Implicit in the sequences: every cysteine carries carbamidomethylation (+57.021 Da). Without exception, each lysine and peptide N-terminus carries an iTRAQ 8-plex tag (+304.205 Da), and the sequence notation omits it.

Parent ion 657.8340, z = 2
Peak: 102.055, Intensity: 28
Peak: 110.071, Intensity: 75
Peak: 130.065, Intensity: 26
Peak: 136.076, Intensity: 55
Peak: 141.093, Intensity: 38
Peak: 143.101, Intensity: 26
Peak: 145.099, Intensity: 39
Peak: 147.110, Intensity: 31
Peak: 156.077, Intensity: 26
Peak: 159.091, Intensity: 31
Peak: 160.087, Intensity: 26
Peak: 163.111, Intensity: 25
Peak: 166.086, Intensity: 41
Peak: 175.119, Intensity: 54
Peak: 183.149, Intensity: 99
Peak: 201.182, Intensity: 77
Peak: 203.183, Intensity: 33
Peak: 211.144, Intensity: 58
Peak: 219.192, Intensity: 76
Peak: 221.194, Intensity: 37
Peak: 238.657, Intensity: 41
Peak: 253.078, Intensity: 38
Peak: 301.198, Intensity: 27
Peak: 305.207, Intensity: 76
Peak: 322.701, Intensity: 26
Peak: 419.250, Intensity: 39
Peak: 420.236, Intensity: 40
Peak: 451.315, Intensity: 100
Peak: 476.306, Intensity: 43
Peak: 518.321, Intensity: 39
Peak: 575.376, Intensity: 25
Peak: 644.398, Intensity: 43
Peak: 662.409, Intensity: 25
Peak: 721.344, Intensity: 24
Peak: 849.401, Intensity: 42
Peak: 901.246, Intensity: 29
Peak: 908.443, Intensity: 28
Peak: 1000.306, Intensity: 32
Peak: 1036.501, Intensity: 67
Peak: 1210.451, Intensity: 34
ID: NVCTEAGLF, probable, 85%; alternatively something else, unlikely, 15%
Modified residues: only the fixed ones
Elemental formula: C50[13C]7H91N14[15N]O18S
Matched intensity: 12%
Bonds covered: 4 of 8
Protein: Putative 26S protease regulatory subunit 10B (C7M84_019781, A0A423SDT6)
Protein's organism: Penaeus vannamei
Neutral mass: 1313.653 Da
Peptide ends: one end was not made by the enzyme
Residues the ladder does not order: N1-V2, C3-E5, A6-G7
Peak identities:
166.086	y1
518.321	b2
908.443	b5
1036.501	b7
102.055	Imm-E

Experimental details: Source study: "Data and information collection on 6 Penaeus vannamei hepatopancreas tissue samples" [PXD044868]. The sample derives from Penaeus vannamei. Recorded for this sample: material: hepatopancreas; treatment: white spot syndrome virus infection; time: 12 h post infection. Protease for the digest: trypsin. The mass spectrometer was Q Exactive HF.